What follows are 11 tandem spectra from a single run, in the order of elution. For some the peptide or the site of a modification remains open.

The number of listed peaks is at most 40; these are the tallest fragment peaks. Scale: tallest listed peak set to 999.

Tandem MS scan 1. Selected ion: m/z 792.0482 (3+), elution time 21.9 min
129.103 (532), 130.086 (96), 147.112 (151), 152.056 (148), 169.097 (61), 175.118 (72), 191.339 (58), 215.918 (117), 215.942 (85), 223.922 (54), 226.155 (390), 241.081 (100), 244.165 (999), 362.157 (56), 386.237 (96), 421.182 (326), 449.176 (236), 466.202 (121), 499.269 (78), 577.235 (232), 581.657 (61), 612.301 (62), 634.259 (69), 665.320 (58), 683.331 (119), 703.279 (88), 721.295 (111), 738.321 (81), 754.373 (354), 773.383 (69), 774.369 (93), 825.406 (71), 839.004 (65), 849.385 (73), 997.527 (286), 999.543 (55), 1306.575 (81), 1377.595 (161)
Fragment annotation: y1 (147.112), y2 (244.165), y4 (386.237), y9 (997.527), y9²⁺ (499.269), b2 (241.081), b4 (449.176), b5 (577.235), b6 (634.259), b7 (721.295), b8 (849.385), b12 (1306.575), b13 (1377.595), y1-H2O (129.103), y1-NH3 (130.086), y2-H2O (226.155), y7-H2O (754.373), b7-H2O (703.279), a4 (421.182), internal-AP (169.097), internal-EAHQ (466.202), internal-PKQEE (612.301), internal-PKQEEA (683.331)
Top hit: (-17.03)-QEAHQGSKQEEAAPKQEEAAPK, probability 0.99
Modified residues: cyclisation to pyroglutamate on the N-terminus; Measured neutral mass: 2373.123 Da

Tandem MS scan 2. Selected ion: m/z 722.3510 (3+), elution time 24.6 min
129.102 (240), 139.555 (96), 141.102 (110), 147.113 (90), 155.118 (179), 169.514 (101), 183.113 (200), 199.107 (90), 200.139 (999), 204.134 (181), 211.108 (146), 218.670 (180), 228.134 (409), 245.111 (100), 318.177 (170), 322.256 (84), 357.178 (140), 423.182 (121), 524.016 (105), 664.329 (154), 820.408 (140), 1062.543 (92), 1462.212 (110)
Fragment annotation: y1 (147.113), y2 (204.134), y3 (318.177), y7 (664.329), y9 (820.408), y11 (1062.543), b2 (228.134), b3 (357.178), y1-H2O (129.102), b2-NH3 (211.108), a2 (200.139), internal-PT (199.107)
Top hit: NLETSPTTSGDNKGVSTSANGK, probability 0.90
Modified residues: none; Measured neutral mass: 2164.031 Da

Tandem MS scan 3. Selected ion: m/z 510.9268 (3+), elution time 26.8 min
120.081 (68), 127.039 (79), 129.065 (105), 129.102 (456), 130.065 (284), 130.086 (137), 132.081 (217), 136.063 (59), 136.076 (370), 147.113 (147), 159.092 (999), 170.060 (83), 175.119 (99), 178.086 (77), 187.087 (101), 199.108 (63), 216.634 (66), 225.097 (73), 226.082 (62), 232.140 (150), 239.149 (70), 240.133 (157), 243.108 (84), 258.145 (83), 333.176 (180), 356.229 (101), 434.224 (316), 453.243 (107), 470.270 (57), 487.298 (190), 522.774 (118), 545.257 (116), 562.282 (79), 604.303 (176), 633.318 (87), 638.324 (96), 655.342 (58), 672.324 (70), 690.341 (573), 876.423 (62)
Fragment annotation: y1 (147.113), y3 (333.176), y4 (434.224), y5 (562.282), y6 (633.318), y7 (690.341), y8 (876.423), b3 (356.229), b4 (470.270), y1-H2O (129.102), y1-NH3 (130.086), y2-H2O (258.145), y5-NH3 (545.257), y7-H2O (672.324), b2-H2O (239.149), b2-NH3 (240.133), b2-H2O²⁺ (120.081), b4-NH3 (453.243), b6-NH3 (638.324), internal-GA (129.065), internal-NQ (243.108), imm(W) (159.092)
Top hit: KQVNQGWGAQTGEK, probability 0.99
Modified residues: none; Measured neutral mass: 1529.759 Da

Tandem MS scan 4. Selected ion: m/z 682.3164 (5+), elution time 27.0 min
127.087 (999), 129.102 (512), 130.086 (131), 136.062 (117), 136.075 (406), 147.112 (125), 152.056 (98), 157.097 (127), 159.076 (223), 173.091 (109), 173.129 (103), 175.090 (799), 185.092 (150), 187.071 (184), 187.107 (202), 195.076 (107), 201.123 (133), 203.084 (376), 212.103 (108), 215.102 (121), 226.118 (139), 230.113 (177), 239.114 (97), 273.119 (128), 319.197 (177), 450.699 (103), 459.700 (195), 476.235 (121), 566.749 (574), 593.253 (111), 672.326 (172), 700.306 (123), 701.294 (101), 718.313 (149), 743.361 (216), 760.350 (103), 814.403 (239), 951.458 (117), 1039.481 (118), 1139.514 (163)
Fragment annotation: y1 (147.112), y3 (319.197), y6 (672.326), y7 (743.361), y8 (814.403), y9 (951.458), y9²⁺ (476.235), b2 (203.084), b8 (718.313), y1-H2O (129.102), y1-NH3 (130.086), y2-NH3 (201.123), b8-H2O (700.306), b8-NH3 (701.294), a2 (175.090), internal-AAS-H2O (212.103), internal-AAS (230.113), internal-TGN (273.119)
Top hit: AMGSVTGNPSTQAEGESTHTQGKAEHAASHETAK, probability 0.60
Measured neutral mass: 3406.546 Da

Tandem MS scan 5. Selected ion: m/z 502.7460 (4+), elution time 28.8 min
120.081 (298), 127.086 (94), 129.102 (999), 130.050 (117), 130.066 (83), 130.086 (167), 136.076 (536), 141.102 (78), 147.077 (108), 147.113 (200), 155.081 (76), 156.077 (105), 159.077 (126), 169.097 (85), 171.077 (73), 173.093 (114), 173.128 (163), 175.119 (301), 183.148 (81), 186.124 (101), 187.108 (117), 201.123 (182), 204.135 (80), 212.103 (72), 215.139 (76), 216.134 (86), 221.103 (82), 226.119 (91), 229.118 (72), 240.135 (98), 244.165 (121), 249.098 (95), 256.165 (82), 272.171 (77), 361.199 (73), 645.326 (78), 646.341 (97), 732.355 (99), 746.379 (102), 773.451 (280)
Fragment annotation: y1 (147.113), y7 (773.451), y1-H2O (129.102), y1-NH3 (130.086), y3-NH3²⁺ (187.108), imm(Y) (136.076)
Top hit: YNADADALTGDQPASKKDK, probability 0.60
Measured neutral mass: 2006.955 Da

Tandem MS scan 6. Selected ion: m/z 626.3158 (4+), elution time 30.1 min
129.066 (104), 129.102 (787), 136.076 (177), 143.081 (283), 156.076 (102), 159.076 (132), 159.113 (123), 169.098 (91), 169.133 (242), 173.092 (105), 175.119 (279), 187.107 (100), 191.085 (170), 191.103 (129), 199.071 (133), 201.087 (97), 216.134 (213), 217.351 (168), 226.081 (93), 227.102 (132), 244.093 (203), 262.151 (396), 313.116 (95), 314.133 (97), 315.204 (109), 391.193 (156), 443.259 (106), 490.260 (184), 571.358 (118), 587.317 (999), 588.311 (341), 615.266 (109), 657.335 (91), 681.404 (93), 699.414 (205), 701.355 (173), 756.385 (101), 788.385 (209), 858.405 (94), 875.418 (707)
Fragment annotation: y1 (175.119), y2 (262.151), y3 (391.193), y4 (490.260), y5 (587.317), y6 (701.355), y7 (788.385), y8 (875.418), b2 (216.134), b3 (315.204), b4 (443.259), b5 (571.358), b6 (699.414), b12²⁺ (657.335), y8-NH3 (858.405), b6-H2O (681.404), internal-SV-CO (159.113), internal-SV-H2O (169.098), internal-SV (187.107), internal-PE (227.102), internal-DQ (244.093), internal-PES (314.133)
Top hit: SKVQKQPESSVDQSVSSNPVESR, probability 0.99
Modified residues: none; Measured neutral mass: 2501.234 Da

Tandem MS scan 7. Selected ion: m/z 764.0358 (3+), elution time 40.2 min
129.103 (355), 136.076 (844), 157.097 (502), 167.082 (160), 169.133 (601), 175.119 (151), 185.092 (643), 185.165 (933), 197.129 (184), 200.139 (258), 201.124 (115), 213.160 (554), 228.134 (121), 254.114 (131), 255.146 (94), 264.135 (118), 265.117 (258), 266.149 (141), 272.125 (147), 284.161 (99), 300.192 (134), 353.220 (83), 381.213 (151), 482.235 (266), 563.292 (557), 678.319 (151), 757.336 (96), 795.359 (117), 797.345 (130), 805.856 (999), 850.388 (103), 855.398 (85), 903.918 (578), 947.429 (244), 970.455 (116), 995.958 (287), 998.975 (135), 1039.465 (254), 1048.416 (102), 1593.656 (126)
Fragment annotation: y1 (175.119), y5 (563.292), y6 (678.319), y14²⁺ (757.336), y15²⁺ (805.856), y16²⁺ (855.398), y17²⁺ (903.918), y18²⁺ (947.429), y19²⁺ (995.958), y20²⁺ (1039.465), b2 (213.160), b3 (300.192), y2-NH3 (255.146), y15-NH3²⁺ (797.345), a2 (185.165), internal-SP-CO (157.097), internal-SP-H2O (167.082), internal-PV-CO (169.133), internal-SP (185.092), internal-PV (197.129), internal-IS (201.124), internal-SPS-H2O (254.114), internal-SPV-H2O (266.149), internal-SPS (272.125), internal-SPV (284.161), internal-PSPV (381.213), imm(Y) (136.076)
Top hit: VISPSPVPSSESSSRDDYAGPR, probability 0.90
Modified residues: none; Measured neutral mass: 2289.086 Da

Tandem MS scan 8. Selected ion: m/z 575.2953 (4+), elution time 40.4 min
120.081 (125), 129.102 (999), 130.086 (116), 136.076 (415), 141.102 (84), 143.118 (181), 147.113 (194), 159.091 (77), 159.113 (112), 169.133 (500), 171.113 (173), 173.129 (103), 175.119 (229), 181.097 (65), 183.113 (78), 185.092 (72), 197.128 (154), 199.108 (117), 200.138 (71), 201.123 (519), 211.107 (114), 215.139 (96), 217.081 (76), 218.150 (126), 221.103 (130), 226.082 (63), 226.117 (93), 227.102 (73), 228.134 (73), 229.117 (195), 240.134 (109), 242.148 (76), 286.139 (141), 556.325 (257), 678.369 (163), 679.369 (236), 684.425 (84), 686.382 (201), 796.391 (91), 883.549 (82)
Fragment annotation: y1 (175.119), y5 (556.325), y6 (684.425), y8 (883.549), b2 (229.117), b3 (286.139), b2-H2O (211.107), a2 (201.123)
Top hit: DLGLDTGDESDPTVAKKPGVQR, probability 0.90
Modified residues: none; Protein match: Nucleoporin NUP133 (CNMCM8927_000597, A0AAN5YJK1); Measured neutral mass: 2297.152 Da

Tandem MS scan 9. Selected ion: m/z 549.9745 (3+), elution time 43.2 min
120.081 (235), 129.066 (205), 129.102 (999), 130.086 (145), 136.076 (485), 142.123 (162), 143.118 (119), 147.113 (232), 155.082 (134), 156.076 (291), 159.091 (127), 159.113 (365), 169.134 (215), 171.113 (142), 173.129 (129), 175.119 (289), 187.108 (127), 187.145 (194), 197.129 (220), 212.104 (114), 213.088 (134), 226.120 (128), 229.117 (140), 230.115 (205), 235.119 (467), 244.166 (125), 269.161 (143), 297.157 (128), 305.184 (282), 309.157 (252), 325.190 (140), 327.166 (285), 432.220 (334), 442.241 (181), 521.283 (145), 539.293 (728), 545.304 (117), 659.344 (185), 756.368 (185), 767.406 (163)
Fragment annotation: y1 (147.113), y3 (305.184), y4 (442.241), y5 (539.293), y7 (767.406), y1-H2O (129.102), y1-NH3 (130.086), y5-H2O (521.283), y10-H2O²⁺ (545.304), b2-H2O (197.129), b3-H2O (325.190), a2 (187.145), internal-TQP-H2O (309.157), internal-TQP (327.166)
Top hit: LTQPTQIVEVPHSAK, probability 0.90
Modified residues: none; Protein match: ATP-dependent helicase fft2 (ALT_1914, A0AAN5YMZ9); Measured neutral mass: 1646.902 Da

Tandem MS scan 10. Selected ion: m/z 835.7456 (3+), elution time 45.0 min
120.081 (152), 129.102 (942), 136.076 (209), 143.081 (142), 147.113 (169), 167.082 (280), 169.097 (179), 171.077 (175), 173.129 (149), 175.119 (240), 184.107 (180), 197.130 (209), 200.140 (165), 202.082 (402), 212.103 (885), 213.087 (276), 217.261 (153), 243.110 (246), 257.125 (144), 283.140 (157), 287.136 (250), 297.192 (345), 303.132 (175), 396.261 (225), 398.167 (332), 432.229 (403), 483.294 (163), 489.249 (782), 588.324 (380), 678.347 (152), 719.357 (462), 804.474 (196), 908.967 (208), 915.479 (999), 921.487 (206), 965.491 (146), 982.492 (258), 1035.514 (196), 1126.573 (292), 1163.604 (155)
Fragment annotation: y1 (147.113), y4 (432.229), y5 (489.249), y7 (719.357), y9 (915.479), y11 (1126.573), b2 (143.081), b3 (257.125), b10 (982.492), y1-H2O (129.102), internal-GPG (212.103), internal-GQP (283.140), internal-PAK (297.192), internal-PAKV (396.261), internal-PDGQ (398.167)
Top hit: AANQDSPAKVPDGQPNPVMVGPGMK, probability 0.90
Modified residues: none; Measured neutral mass: 2504.215 Da

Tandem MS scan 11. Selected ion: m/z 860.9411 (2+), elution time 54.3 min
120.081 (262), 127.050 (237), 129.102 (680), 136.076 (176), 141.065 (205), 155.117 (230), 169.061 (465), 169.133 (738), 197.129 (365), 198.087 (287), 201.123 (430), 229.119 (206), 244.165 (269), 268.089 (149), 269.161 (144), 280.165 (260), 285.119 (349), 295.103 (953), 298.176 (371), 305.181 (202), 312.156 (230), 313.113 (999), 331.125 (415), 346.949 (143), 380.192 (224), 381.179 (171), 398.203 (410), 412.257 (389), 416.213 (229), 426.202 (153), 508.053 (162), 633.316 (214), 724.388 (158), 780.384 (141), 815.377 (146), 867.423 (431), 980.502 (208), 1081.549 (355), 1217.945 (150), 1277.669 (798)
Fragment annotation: y3 (305.181), y6 (633.316), y7 (780.384), y8 (867.423), y9 (980.502), y10 (1081.549), y12 (1277.669), b4 (331.125), y1-H2O (129.102), b2-H2O (169.061), b4-H2O (313.113), b5-H2O (426.202), internal-SIP-H2O (280.165), internal-SIP (298.176), imm(F) (120.081)
Top hit: EGGSIPVTLSFEQATGK, probability 0.99
Modified residues: none; Measured neutral mass: 1719.868 Da

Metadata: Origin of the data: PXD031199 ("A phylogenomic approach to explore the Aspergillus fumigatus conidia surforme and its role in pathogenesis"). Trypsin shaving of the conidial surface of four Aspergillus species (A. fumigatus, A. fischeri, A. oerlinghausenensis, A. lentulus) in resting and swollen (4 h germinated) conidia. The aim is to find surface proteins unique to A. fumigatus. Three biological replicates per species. Conditions of this sample: material: conidial surface peptides (trypsin shaving); medium: potato dextrose agar. Proteins were cut into peptides with trypsin. The instrument was Q Exactive HF.